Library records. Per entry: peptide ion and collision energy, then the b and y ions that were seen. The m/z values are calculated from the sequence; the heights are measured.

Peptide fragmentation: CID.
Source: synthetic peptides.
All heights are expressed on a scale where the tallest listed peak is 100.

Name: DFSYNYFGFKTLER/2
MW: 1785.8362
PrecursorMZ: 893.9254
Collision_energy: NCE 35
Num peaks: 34
263.103 7 b(2)
304.162 14 y(2)
350.135 11 b(3)
417.246 18 y(3)
425.743 9 y(7)^2
499.277 4 y(8)^2
513.198 12 b(4)
518.293 63 y(4)
580.809 1 y(9)^2
627.241 5 b(5)
635.282 7 b(10)^2
637.830 23 y(10)^2
646.388 5 y(5)
685.806 6 b(11)^2
719.362 43 y(11)^2
742.348 7 b(12)^2
762.878 63 y(12)^2
790.304 7 b(6)
793.457 9 y(6)
806.870 8 b(13)^2
836.412 95 y(13)^2
850.478 19 y(7)
937.373 5 b(7)
994.394 1 b(8)
997.547 2 y(8)
1141.463 3 b(9)
1160.610 2 y(9)
1269.557 20 b(10)
1274.653 100 y(10)
1370.605 8 b(11)
1437.716 12 y(11)
1483.689 14 b(12)
1524.748 10 y(12)
1612.732 14 b(13)

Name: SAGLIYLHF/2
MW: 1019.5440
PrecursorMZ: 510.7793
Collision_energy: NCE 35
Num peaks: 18
159.076 7 b(2)
166.086 3 y(1)
216.098 20 b(3)
303.145 8 y(2)
329.182 38 b(4)
346.692 1 y(5)^2
416.229 11 y(3)
428.240 9 b(8)^2
431.745 7 y(7)^2
442.266 41 b(5)
467.263 2 y(8)^2
579.293 82 y(4)
605.329 6 b(6)
692.377 100 y(5)
718.413 4 b(7)
805.461 5 y(6)
855.472 10 b(8)
862.482 43 y(7)

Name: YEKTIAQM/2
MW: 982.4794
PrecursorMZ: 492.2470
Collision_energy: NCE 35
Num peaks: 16
150.058 17 y(1)
261.632 2 b(4)^2
278.117 17 y(2)
293.113 54 b(2)
349.154 23 y(3)
353.692 2 b(6)^2
417.721 81 b(7)^2
421.208 10 b(3)
462.238 4 y(4)
522.256 6 b(4)
563.286 12 y(5)
635.340 32 b(5)
691.381 100 y(6)
706.377 43 b(6)
820.423 6 y(7)
834.436 83 b(7)

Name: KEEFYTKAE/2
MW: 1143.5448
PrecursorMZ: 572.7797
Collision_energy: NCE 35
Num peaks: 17
219.098 38 y(2)
258.145 16 b(2)
347.193 19 y(3)
349.163 8 b(5)^2
387.187 14 b(3)
444.211 16 y(7)^2
448.240 35 y(4)
499.253 100 b(8)^2
508.732 19 y(8)^2
534.256 24 b(4)
611.304 24 y(5)
697.319 35 b(5)
758.372 41 y(6)
798.367 38 b(6)
887.415 30 y(7)
926.462 73 b(7)
1016.457 76 y(8)

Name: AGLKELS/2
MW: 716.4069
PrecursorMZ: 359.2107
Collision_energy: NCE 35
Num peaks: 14
106.050 13 y(1)
129.066 10 b(2)
219.134 3 y(2)
242.150 7 b(3)
295.181 13 y(5)^2
306.689 9 b(6)^2
323.692 5 y(6)^2
348.177 2 y(3)
370.245 1 b(4)
476.271 22 y(4)
499.287 6 b(5)
589.356 27 y(5)
612.372 100 b(6)
646.377 12 y(6)

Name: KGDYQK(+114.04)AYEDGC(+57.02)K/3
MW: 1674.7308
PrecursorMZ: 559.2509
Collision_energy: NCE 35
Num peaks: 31
186.124 2 b(2)
240.100 1 y(4)^2
296.640 3 b(5)^2
301.151 11 b(3)
304.621 1 y(5)^2
307.143 3 y(2)
364.165 34 y(3)
386.153 17 y(6)^2
417.709 28 b(6)^2
421.671 6 y(7)^2
453.227 42 b(7)^2
464.214 22 b(4)
479.192 73 y(4)
534.759 54 b(8)^2
542.740 43 y(8)^2
592.273 43 b(5)
599.280 24 b(9)^2
606.769 9 y(9)^2
608.234 93 y(5)
656.794 29 b(10)^2
685.305 4 b(11)^2
688.301 12 y(10)^2
745.814 4 y(11)^2
765.320 16 b(12)^2
771.298 100 y(6)
774.325 33 y(12)^2
834.410 9 b(6)
842.335 39 y(7)
905.448 14 b(7)
1068.511 1 b(8)
1084.473 1 y(8)